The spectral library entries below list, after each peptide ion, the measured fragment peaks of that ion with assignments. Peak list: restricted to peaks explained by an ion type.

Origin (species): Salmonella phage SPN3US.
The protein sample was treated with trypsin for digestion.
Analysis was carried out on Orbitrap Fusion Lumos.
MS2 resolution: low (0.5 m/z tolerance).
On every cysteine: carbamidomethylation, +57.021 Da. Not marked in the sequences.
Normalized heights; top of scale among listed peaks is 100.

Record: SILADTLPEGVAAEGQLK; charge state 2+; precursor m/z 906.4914
1098.5[100](y11) 201.1[32](b2) 314.2[27](b3) 173.2[25](a2) 445.3[22](y4)
716.4[19](y7) 872.4[18](y9) 583.3[17](b6-H2O) 645.3[16](y6) 385.2[15](b4)
574.3[13](y5) 601.3[12](b6) 1099.5[12](y11 isotope) 296.2[10](b3-H2O) 549.8[9](y11 2+)
357.1[9](a4) 367.3[8](b4-H2O) 242.1[7](y2-H2O) 1211.6[7](y12) 147.2[7](y1)
P(correct): 99%

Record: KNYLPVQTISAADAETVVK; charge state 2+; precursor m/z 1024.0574
519.3[100](b4) 502.3[58](b4-NH3) 147.1[40](y1) 1528.6[39](y15) 246.1[38](y2)
990.6[38](y10) 406.2[38](b3) 243.2[36](b2) 646.3[33](y6) 389.2[32](b3-NH3)
345.1[32](y3) 226.1[24](b2-NH3) 446.3[24](y4) 136.1[22](immonium Y) 501.2[19](b4-H2O)
1015.2[19](parent-H2O 2+) 903.5[18](y9) 715.3[17](b6) 520.4[16](b4 isotope) 1103.5[16](y11)
628.4[16](y6-H2O) 575.3[15](y5) 1057.6[15](b9) 944.5[14](b8) 765.0[14](y15 2+)
228.1[14](y2-H2O) 378.2[14](a3)
P(correct): 99%

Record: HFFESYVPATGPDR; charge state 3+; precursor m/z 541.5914
713.4[100](y7) 357.3[49](y7 2+) 545.3[36](y5) 811.3[32](b6) 136.1[30](immonium Y)
793.3[27](b6-H2O) 616.3[24](y6) 648.3[19](b5) 348.3[19](y7-H2O 2+) 630.3[17](b5-H2O)
285.2[16](b2) 714.3[15](y7 isotope) 175.2[15](y1) 444.3[13](y4) 910.4[12](b7)
783.3[12](a6) 561.2[10](b4) 110.2[10](immonium H) 695.3[6](y7-H2O) 257.2[6](a2)
387.2[5](y3) 794.3[5](b6-H2O isotope) 432.3[5](b3) 598.3[5](y6-H2O) 414.2[4](b3-H2O)
546.3[4](y5 isotope) 631.3[3](b5-H2O isotope) 120.2[3](immonium F) 370.2[3](y3-NH3) 617.3[3](y6 isotope)
911.4[3](b7 isotope) 649.3[3](b5 isotope) 527.4[2](y5-H2O)
P(correct): 99%

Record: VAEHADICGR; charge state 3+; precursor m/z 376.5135
414.8[100](y7 2+) 691.3[91](y6) 110.1[62](immonium H) 620.3[55](y5) 505.3[44](y4)
392.2[28](y3) 514.9[19](y9 2+) 692.3[18](y6 isotope) 828.4[17](y7) 320.2[16](y8 3+)
232.2[13](y2) 175.2[12](y1) 143.2[12](a2) 470.3[10](y8-H2O 2+) 621.3[8](y5 isotope)
171.1[8](b2) 506.2[8](y4 isotope) 623.3[6](b6) 479.3[6](y8 2+) 158.1[5](y1-NH3)
437.3[4](b4) 393.2[3](y3 isotope) 829.3[3](y7 isotope)
P(correct): 99%